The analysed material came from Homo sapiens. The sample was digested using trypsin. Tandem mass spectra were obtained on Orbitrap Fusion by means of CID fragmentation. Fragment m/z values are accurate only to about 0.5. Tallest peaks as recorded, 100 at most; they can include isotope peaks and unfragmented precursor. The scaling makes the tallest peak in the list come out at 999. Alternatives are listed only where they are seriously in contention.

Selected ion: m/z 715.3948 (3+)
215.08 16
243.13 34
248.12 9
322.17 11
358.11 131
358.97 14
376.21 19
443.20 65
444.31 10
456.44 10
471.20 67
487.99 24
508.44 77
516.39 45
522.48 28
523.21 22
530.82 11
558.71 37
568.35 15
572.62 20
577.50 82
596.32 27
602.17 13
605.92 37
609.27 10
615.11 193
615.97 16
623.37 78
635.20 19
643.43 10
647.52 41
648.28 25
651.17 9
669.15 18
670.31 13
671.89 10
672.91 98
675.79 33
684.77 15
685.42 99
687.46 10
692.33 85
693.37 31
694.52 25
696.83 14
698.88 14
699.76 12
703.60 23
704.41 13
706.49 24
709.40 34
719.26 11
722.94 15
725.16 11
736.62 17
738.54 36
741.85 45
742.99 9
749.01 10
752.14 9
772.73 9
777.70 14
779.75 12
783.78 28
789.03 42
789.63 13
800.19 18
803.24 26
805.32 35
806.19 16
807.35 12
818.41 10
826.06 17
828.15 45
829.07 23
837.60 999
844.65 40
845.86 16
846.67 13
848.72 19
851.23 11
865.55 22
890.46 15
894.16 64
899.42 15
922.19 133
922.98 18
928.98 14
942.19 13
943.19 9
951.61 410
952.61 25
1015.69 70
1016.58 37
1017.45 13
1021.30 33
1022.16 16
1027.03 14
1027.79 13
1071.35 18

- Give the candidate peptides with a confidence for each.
  - IEDLPTMVTLGNSFLHK[+229.1629] (confidence 0.99)

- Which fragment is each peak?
  837.60 [y13²⁺] | 951.61 [y15²⁺] | 358.11 [b3] | 672.91 [y10²⁺] | 623.37 [y9²⁺] | 471.20 [b4] | 894.16 [y14²⁺] | 516.39 [y7²⁺] | 789.03 [y12²⁺] | 738.54 [y11²⁺] | 243.13 [b2] | 358.97 [b3 13C]

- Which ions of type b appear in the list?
  b2, b3 and b4.

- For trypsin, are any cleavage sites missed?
  No site was missed.

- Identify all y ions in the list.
  y7, y9, y10, y11, y12, y13, y14 and y15.